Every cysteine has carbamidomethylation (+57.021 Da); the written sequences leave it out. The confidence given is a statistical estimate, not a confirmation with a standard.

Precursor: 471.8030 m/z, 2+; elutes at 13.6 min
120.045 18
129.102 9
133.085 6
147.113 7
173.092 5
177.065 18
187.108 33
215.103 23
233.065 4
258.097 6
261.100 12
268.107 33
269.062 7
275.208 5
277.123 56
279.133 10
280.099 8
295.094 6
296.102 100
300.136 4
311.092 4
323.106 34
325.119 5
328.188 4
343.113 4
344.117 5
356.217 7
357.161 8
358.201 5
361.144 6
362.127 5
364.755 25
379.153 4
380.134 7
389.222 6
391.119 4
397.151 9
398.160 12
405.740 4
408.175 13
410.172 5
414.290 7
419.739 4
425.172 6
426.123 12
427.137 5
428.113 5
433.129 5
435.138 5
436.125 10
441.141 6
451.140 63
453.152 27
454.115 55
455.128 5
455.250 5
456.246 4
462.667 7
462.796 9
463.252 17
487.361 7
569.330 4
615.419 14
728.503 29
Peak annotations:
147.11,y1 +K
275.21,y2 +K
487.36,y4 +IV
615.42,y5 +Q
728.50,y6 +I
364.76,y6++
414.29,y7++ +V
215.10,b2 +DV
328.19,b3 +I
456.25,b4 +Q
569.33,b5 +I
129.10,y1-H2O
187.11,a2
462.80,precursor-H2O++
Likeliest peptide: DVIQIVKK
Reliability: 99%
Modified residues: none
Formula: C43H79N11O12
Precursor error: +0.5 ppm
Bond coverage: 7 of 7
Precursor neutral mass: 941.591 Da

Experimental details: The sample material stems from Homo sapiens. Conditions of this sample: strain: A375; material: melanoma cells; extract: MHC class I immunopeptides (mild acid elution); method: Orbitrap Astral, data dependent acquisition. Note that the peptides were measured with no protease digestion. The spectra were recorded with HCD fragmentation.